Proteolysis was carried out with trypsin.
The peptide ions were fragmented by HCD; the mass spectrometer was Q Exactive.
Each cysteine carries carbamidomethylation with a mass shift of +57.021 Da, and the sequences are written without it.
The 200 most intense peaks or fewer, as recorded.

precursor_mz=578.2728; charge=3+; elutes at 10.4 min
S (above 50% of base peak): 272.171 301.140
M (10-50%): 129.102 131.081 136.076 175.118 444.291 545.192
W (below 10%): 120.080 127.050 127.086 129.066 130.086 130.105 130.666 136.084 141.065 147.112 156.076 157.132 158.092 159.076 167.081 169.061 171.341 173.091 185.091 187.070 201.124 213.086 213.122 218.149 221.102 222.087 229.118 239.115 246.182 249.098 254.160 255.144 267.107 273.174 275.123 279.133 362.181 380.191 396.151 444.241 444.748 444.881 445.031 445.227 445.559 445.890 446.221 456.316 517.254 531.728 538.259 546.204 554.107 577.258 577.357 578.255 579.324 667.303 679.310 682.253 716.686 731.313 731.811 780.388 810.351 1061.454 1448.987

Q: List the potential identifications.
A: SAIEHELHHYEDPR
Conf.: 99%

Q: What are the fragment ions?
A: 175.12 y1, 272.17 y2, 159.08 b2, 538.26 b5, 667.30 b6, 780.39 b7, 158.09 y1-NH3, 254.16 y2-H2O, 255.14 y2-NH3, 141.07 b2-H2O, 131.08 a2, 185.09 int. DP-CO, 213.09 int. DP, 239.12 int. EH-CO, 249.10 int. EH-H2O, 267.11 int. EH, 275.12 int. HH, 362.18 int. IEH-H2O, 380.19 int. IEH, 396.15 int. EHE, 136.08 Y immonium, 273.17 y2 M+1